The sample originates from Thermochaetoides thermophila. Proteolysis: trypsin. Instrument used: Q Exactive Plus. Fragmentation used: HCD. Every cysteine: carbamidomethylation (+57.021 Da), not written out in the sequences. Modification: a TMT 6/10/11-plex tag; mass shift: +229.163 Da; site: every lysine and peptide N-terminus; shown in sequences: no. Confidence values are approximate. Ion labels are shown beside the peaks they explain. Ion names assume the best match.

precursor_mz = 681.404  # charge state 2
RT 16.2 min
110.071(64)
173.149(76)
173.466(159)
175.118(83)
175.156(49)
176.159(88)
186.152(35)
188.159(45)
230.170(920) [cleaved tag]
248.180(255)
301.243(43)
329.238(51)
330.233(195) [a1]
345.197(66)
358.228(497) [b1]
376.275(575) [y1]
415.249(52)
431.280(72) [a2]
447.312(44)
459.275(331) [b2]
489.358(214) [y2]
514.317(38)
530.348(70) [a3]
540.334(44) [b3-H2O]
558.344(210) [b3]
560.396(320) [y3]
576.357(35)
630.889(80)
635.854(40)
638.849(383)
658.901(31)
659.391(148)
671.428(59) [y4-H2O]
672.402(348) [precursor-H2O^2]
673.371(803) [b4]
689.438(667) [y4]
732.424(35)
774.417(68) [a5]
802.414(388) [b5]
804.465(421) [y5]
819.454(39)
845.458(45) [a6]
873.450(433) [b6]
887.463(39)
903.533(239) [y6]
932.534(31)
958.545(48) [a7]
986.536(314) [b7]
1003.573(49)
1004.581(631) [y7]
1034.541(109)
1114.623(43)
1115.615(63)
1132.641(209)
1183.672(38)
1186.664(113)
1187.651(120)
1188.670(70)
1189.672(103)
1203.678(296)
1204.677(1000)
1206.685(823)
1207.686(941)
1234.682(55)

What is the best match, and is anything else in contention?
QTVDEALK (very strong)

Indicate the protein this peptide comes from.
Maltose/maltodextrin-binding periplasmic protein (malE, P0AEX9, Escherichia coli), residues 381 to 388.